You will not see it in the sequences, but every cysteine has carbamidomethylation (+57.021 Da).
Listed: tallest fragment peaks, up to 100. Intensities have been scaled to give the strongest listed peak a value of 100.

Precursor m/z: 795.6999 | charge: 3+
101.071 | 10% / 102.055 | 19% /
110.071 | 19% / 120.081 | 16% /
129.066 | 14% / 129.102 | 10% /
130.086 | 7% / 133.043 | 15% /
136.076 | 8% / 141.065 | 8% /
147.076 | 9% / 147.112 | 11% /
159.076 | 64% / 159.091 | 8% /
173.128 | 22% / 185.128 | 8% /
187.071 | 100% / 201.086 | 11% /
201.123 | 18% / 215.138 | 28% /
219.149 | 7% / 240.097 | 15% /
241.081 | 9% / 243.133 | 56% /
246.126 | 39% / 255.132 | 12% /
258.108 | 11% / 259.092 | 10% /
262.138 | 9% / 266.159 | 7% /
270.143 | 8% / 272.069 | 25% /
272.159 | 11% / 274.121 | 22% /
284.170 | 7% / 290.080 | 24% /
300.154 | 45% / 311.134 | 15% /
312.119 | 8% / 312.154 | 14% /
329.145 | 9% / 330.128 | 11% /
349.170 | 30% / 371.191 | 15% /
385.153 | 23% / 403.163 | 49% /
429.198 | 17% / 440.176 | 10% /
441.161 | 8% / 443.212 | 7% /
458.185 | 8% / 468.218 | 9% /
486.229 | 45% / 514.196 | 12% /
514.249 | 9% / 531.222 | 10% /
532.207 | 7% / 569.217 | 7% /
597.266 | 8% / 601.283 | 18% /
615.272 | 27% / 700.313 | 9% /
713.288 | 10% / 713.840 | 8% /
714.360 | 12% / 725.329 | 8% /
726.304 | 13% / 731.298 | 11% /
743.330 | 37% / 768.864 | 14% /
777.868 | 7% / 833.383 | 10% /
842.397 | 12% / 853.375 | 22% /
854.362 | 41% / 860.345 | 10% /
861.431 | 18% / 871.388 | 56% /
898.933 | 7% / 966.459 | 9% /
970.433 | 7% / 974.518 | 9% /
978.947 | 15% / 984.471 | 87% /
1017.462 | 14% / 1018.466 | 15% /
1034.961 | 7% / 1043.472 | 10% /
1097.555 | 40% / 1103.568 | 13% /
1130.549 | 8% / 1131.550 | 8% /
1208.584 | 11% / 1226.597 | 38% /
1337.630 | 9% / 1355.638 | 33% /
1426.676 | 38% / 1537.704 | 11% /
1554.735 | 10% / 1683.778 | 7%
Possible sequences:
1. DALECLEQAEEIIQQEHSDK (prob. 0.99)
Modifications: only the fixed ones | Precursor mass error: -1.0 ppm | Bond coverage: 18 of 19 | Protein match: Interferon-induced protein with tetratricopeptide repeats 5 (IFIT5, Q13325)
Assigned peaks:
y1: 147.11
y2: 262.14
y3: 349.17
y4: 486.23
y5: 615.27
y6: 743.33
y7: 871.39
y8: 984.47
y9: 1097.56
y10: 1226.60
y11: 1355.64
y12: 1426.68
y12²⁺: 713.84
y13: 1554.74
y13²⁺: 777.87
y14: 1683.78
y14²⁺: 842.40
y15²⁺: 898.93
y16²⁺: 978.95
y17²⁺: 1043.47
b2: 187.07
b3: 300.15
b4: 429.20
y1-H2O: 129.10
y1-NH3: 130.09
y4-H2O: 468.22
y5-H2O: 597.27
y6-NH3: 726.30
y7-H2O: 853.38
y7-NH3: 854.36
y8-H2O: 966.46
y10-H2O: 1208.58
y11-H2O: 1337.63
y13-NH3: 1537.70
y13-H2O²⁺: 768.86
y14-H2O²⁺: 833.38
y16-NH3²⁺: 970.43
y17-NH3²⁺: 1034.96
a2: 159.08
a3: 272.16
internal AL: 185.13
internal AE: 201.09
internal LE-CO: 215.14
internal EQ-H2O: 240.10
internal EE-H2O: 241.08
internal LE: 243.13
internal CL-CO: 246.13
internal EQ: 258.11
internal EE: 259.09
internal EC-H2O: 272.07
internal CL: 274.12
internal EC: 290.08
internal EQA-H2O: 311.13
internal AEE-H2O: 312.12
internal EQA: 329.15
internal AEE: 330.13
internal LEQ: 371.19
internal LEC-H2O: 385.15
internal LEC: 403.16
internal AEEI: 443.21
internal EQAE: 458.19
internal CLEQ: 531.22
internal ECLE: 532.21
imm. Q: 101.07
imm. E: 102.06
imm. H: 110.07
imm. C(cam): 133.04

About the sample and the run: Sample from Homo sapiens. Recorded for this sample: strain: HEK293; material: cells; extract: total proteome; method: SILAC labelling; fraction: 06. Proteins were proteolysed with trypsin. MS2 fragmentation method: HCD.